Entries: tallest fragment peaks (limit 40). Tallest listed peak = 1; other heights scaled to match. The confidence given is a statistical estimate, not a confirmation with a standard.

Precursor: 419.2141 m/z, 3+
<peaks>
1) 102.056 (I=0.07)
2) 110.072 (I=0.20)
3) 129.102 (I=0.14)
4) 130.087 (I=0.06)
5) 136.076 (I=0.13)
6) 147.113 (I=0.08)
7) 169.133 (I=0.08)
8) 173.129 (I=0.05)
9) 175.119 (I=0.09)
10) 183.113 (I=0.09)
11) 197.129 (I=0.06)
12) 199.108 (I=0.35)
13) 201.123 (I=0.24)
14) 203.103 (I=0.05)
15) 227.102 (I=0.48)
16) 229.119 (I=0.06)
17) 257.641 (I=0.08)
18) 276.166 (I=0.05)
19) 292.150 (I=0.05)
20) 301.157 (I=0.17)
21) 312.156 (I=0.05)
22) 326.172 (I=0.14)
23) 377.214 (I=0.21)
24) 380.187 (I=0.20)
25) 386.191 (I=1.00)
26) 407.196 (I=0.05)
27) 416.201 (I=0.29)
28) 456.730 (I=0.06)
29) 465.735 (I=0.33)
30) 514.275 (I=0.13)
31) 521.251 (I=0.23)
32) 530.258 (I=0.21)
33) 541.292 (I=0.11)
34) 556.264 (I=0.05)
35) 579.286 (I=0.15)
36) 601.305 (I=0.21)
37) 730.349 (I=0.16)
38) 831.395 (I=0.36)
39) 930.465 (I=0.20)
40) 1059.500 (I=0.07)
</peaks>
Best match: VPEVTESHTTR
Chance of being right: 99%
Formula: C52H86N16O20
Calculated mass: 1254.6204 Da
Mass error: +0.0 ppm
Bond coverage: 10 of 10
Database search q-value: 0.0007
Organism: Mus musculus
Assignments:
E immonium: 102.056
H immonium: 110.072
a2: 169.133
internal VT-CO: 173.129
y1: 175.119
internal VT-H2O: 183.113
b2: 197.129
internal PE-CO: 199.108
internal VT: 201.123
internal TT: 203.103
internal PE: 227.102
internal EV: 229.119
y4++: 257.641
y2: 276.166
y5-H2O++: 292.150
y5++: 301.157
b3: 326.172
y3: 377.214
y10+++: 386.191
y7-H2O++: 407.196
y7++: 416.201
y8-H2O++: 456.730
y8++: 465.735
y4: 514.275
y9-H2O++: 521.251
y9++: 530.258
internal PEVTE: 556.264
y5: 601.305
y6: 730.349
y7: 831.395
y8: 930.465
y9: 1059.500

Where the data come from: Organism(s): Mus musculus. Conditions of this sample: material: brain. Proteolysis: trypsin. The peptides were measured on Q Exactive.